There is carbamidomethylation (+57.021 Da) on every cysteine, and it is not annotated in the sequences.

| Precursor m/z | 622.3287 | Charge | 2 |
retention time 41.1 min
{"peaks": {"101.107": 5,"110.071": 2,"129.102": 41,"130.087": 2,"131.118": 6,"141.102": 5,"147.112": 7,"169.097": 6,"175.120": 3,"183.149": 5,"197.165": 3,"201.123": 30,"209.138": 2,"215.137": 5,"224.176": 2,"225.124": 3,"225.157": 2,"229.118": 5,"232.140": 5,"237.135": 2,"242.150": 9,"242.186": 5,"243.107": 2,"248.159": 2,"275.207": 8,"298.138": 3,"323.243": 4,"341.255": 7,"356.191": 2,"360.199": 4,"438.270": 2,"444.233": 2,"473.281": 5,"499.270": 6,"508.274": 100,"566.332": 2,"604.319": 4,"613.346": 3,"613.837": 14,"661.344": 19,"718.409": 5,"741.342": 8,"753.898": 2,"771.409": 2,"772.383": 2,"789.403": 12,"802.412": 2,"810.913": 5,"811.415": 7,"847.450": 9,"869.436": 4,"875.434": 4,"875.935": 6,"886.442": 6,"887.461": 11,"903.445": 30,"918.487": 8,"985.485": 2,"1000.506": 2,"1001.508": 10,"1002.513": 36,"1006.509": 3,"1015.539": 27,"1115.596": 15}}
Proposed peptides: {"DIPAETNIDKK": "high"}
PTMs: none | Monoisotopic mass: 1242.6456 Da | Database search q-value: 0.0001 | Order not shown by the fragments: D1-I2, T6-N7, I8-D9
Fragment ions:
- 101.107: immonium K
- 129.102: y1-H2O
- 130.087: y1-NH3
- 147.112: y1
- 201.123: a2
- 229.118: b2
- 275.207: y2
- 298.138: int PAE
- 499.270: y9-H2O++
- 508.274: y9++
- 718.409: y6
- 741.342: b7
- 847.450: y7
- 918.487: y8
- 1015.539: y9

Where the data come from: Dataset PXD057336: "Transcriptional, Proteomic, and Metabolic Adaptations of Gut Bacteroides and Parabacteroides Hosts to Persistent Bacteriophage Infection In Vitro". Protein cleavage by trypsin. The measurements used Orbitrap Exploris 480 as the mass spectrometer and HCD for fragmentation.